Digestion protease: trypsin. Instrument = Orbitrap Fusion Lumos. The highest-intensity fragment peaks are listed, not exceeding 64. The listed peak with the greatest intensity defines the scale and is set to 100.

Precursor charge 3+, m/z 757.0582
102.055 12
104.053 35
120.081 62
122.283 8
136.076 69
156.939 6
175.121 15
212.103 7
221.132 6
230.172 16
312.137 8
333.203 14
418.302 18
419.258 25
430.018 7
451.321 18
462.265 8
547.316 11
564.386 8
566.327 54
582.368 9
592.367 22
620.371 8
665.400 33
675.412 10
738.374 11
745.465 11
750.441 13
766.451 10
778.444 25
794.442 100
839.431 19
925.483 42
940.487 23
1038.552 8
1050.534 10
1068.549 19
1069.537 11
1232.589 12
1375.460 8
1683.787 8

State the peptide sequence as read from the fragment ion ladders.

The precursor ion at m/z 757.0582 carries charge 3+, so its neutral mass is 2268.153 Da.

From the C-terminus, the y series, with water plus one proton (19.018) as its origin:
y1 175.121: +156.103 = R
y? 462.265: +287.144 = a gap (could be M + R, or T + W, in either order)
y? 738.374: +276.109 = a gap (could be E + F, in either order)
y? 839.431: +101.057 = T
y? 940.487: +101.056 = T
y? 1068.549: +128.062 = Q
How far from the last y ion to MH+? 1200.61 = a stretch of undetermined residues

b ladder, read from the N-terminal end, beginning with a proton (1.007):
b1 419.258: +418.251 = N with the terminal +304.21
b2 566.327: +147.069 = F
b3 665.400: +99.073 = V
b4 794.442: +129.042 = E
b5 925.483: +131.041 = M
b6 1038.552: +113.069 = L/I

From b 1038.552, y 1068.549 and the neutral mass: 163.07 = Y

Putting the steps together: [+304.2071]-NFVEMLYQTT[276.109][287.144]R. This is not a full sequence. L = Leu or Ile.

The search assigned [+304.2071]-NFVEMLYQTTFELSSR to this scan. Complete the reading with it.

276.109: FE, 276.111 by calculation
287.144: LSS, 287.148 by calculation
Total: 2268.142 Da calculated, 2268.153 Da from the precursor.

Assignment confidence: near certain, 99%
Annotation: y1 +R 175.121, y4 +LSS 462.265, y6 +FE 738.374, y7 +T 839.431, y8 +T 940.487, y9 +Q 1068.549, b1 +[+304.2071]-N 419.258, b2 +F 566.327, b3 +V 665.400, b4 +E 794.442, b5 +M 925.483, b6 +L 1038.552, y9-H2O 1050.534, a4 766.451, immonium E 102.055, immonium M 104.053, immonium F 120.081, immonium Y 136.076